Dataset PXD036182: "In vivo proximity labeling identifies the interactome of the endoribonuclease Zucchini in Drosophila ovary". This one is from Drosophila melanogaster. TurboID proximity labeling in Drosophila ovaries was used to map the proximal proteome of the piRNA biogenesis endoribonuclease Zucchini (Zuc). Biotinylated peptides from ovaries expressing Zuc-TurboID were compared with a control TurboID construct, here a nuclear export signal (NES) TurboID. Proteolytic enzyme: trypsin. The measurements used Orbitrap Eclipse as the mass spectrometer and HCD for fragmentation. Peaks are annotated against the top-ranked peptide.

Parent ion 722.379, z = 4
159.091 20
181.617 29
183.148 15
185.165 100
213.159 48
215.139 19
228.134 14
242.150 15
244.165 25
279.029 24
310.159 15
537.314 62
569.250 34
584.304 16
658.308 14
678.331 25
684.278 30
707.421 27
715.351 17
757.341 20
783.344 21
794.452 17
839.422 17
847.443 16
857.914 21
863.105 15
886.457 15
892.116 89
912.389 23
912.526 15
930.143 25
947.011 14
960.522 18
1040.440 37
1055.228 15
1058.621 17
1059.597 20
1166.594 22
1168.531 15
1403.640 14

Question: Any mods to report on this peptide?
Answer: Yes: carbamidomethylation on C25.

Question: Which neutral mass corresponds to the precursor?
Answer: 2885.487 Da, which is the difference m/z − 1.00728 multiplied by 4.

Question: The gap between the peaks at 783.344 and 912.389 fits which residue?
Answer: The peaks are 129.045 apart, matching glutamate (E) with residue mass 129.043.

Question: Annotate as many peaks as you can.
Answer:
mz,ion
569.25,y(4)
684.28,y(5) +D
783.34,y(6) +V
912.39,y(7) +E
1040.44,y(8) +Q
1168.53,y(9) +K
658.31,y(10)(2+) +F
857.91,y(14)(2+)
839.42,y(22)(3+)
863.11,y(23)(3+) +A
892.12,y(24)(3+) +S
213.16,b(2) +VL
912.53,b(10)
1059.60,b(11) +F
757.34,y(12)-NH3(2+)
185.17,a(2)
242.15,internal LQ

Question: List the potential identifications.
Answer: VLSAGARSGIFLALQSFKQEVDYAC(+57.02)R (0.99)